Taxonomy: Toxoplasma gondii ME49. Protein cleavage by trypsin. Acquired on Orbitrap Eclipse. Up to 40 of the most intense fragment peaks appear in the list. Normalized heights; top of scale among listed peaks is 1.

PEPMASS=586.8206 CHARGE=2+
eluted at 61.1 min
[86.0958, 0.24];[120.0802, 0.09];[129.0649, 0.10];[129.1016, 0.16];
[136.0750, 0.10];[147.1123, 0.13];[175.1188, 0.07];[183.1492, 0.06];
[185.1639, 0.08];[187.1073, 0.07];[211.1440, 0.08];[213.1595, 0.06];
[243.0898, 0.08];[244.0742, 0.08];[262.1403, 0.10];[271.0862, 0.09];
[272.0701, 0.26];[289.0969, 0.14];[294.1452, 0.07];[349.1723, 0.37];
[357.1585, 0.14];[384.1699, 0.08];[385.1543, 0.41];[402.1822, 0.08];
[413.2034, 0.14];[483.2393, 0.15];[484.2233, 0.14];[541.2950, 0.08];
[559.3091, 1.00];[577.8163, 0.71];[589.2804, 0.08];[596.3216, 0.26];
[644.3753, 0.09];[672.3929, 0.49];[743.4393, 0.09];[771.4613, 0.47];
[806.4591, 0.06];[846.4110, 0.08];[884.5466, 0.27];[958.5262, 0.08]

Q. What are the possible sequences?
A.
#1 QC(+57.02)IVLPISDK (almost certain, 99%)

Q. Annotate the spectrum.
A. 86.0958 = imm(L/I), 129.1016 = y1-H2O, 147.1123 = y1, 183.1492 = int LP-CO, 185.1639 = int IV-CO, 211.1440 = int LP, 213.1595 = int IV, 262.1403 = y2, 271.0862 = b2-H2O, 272.0701 = b2-NH3, 289.0969 = b2, 349.1723 = y3, 384.1699 = b3-H2O, 385.1543 = b3-NH3, 402.1822 = b3, 413.2034 = int PISD, 483.2393 = b4-H2O, 484.2233 = b4-NH3, 541.2950 = y5-H2O, 559.3091 = y5, 577.8163 = p-H2O++, 596.3216 = b5-H2O, 672.3929 = y6, 771.4613 = y7, 806.4591 = b7-H2O, 884.5466 = y8

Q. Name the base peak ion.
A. Ion y5 is the peak at m/z 559.3091: the last 5 residues (PISDK), charge 1+.

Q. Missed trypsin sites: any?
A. None.

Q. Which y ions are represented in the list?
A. y1, y2, y3, y5, y6, y7 and y8.

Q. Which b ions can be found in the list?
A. b2 and b3.